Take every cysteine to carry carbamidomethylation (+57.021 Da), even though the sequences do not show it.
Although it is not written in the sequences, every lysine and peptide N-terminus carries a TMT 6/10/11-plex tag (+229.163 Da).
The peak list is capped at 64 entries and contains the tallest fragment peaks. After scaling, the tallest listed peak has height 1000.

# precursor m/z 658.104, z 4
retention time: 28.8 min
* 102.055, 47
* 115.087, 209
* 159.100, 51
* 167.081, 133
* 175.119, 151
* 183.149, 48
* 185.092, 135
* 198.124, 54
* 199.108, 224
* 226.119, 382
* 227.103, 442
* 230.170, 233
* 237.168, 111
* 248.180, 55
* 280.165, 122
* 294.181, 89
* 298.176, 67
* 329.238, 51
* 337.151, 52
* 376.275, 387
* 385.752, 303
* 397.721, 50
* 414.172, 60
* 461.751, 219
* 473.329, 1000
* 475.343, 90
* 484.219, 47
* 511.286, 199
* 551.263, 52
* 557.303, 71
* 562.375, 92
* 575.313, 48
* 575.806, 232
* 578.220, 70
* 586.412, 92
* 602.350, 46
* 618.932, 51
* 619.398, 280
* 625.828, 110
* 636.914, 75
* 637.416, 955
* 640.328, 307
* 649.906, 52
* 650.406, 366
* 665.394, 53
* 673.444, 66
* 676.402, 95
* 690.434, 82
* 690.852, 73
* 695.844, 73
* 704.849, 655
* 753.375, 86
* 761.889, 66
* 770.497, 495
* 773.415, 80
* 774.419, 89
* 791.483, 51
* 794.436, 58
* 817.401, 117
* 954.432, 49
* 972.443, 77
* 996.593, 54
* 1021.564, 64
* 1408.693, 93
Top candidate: ALNHEQVEEEPQPEPSLPK [confident, 99%]
Mods: only the fixed ones
Molecular formula: C110[13C]8H187N27[15N]2O38
Monoisotopic mass: 2628.3801 Da
Explained intensity: 64%
Bond coverage: 14 of 18
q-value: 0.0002
Measured neutral mass: 2628.387 Da
Peak annotations:
376.275	y1
473.329	y2
237.168	y2++
586.412	y3
673.444	y4
770.497	y5
385.752	y5++
996.593	y7
665.394	b4
794.436	b5
397.721	b5++
461.751	b6++
1021.564	b7
511.286	b7++
575.806	b8++
640.328	b9++
1408.693	b10
704.849	b10++
753.375	b11++
817.401	b12++
602.350	y9-H2O++
695.844	b10-H2O++
167.081	internal PS-H2O
185.092	internal PS
198.124	internal PQ-CO
199.108	internal EP-CO
226.119	internal PQ
227.103	internal EP
280.165	internal PSL-H2O
298.176	internal PSL
102.055	immonium E
230.170	tag ion

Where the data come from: Species of origin: Oceanidesulfovibrio marinus. Cells lysed by sonication in 8 M urea; reduced, alkylated, trypsin digested; TMT labelled, pooled; high-pH reverse-phase fractionation; nanoLC-MS/MS on Q Exactive Plus, NSI positive mode, data-dependent acquisition. Conditions of this sample: run type: fraction series; strain: CS1; material: cells. Digestion enzyme: trypsin. The measurements used Q Exactive Plus as the mass spectrometer and HCD for fragmentation.